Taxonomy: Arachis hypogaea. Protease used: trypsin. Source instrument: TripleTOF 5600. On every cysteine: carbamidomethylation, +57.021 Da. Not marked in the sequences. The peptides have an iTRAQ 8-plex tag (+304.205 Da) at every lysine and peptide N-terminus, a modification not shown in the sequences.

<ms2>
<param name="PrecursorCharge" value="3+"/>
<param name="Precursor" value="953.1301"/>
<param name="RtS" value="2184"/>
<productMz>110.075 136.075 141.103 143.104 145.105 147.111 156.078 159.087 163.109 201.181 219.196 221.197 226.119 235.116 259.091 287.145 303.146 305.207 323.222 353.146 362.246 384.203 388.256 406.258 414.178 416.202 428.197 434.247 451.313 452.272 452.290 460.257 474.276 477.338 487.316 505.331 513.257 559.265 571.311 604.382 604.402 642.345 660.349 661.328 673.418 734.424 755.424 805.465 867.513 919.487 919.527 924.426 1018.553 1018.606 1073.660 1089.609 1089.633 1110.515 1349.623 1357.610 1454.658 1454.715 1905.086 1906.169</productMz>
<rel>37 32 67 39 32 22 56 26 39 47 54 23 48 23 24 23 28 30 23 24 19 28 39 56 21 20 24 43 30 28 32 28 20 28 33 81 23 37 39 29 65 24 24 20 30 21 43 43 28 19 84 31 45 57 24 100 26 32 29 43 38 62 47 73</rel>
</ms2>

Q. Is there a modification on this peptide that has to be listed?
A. Negative.

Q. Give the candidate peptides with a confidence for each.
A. TVVSNNVAPAGWTFGQTYTGAQFH (prob. 0.99)

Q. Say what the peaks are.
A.
* 1089.61 = b8
* 919.53 = b6
* 505.33 = b2
* 604.40 = b3
* 1018.61 = b7
* 156.08 = y1
* 406.26 = b1
* 226.12 = int PAG
* 805.47 = b5
* 1357.61 = y12
* 559.27 = y5
* 487.32 = b2-H2O
* 136.08 = Y immonium
* 924.43 = y8
* 673.42 = b4-H2O
* 303.15 = y2
* 477.34 = a2
* 414.18 = y3-NH3
* 416.20 = int AGWT

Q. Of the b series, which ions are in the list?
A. b1, b2, b3, b5, b6, b7 and b8.

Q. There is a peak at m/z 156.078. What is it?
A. The peak at m/z 156.078 comes from y1, that is, the last residue (H), charge 1+.